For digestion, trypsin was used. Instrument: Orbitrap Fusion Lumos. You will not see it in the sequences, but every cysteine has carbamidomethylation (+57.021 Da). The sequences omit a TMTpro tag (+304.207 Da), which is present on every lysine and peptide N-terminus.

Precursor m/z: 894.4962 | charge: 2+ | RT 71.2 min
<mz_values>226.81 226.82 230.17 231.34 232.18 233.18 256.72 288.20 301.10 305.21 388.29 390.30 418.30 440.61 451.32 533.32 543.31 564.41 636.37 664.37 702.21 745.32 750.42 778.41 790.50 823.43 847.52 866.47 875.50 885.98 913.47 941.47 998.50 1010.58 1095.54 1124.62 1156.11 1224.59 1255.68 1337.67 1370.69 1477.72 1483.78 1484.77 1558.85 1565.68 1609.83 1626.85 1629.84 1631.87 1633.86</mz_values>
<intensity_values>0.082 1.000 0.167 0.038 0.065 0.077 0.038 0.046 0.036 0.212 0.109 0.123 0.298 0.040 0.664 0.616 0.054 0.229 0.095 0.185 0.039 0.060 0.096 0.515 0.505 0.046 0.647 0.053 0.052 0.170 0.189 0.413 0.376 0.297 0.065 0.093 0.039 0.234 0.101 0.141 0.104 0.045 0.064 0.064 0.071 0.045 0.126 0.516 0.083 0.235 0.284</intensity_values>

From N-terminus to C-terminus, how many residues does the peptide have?
The peptide is 10 residues long.

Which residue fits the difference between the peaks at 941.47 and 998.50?
Observed 57.03, residue mass 57.02, matched to glycine (G).

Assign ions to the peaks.
451.32,y1 +K
564.41,y2 +I
790.50,y4 +PE
847.52,y5 +G
1010.58,y6 +Y
1124.62,y7 +N
1255.68,y8 +M
1370.69,y9 +D
418.30,b1 +L
533.32,b2 +D
664.37,b3 +M
778.41,b4 +N
941.47,b5 +Y
998.50,b6 +G
1095.54,b7 +P
1224.59,b8 +E
1337.67,b9 +I
390.30,a1
636.37,a3
750.42,a4
913.47,a5
885.98,precursor-17^2
305.21,whole tag

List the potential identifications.
LDMNYGPEIK
Match confidence: 99%

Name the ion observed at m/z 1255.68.
m/z 1255.68: y8, the last 8 residues (MNYGPEIK), charge 1+.

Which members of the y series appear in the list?
y1, y2, y4, y5, y6, y7, y8 and y9.

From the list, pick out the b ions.
b1, b2, b3, b4, b5, b6, b7, b8 and b9.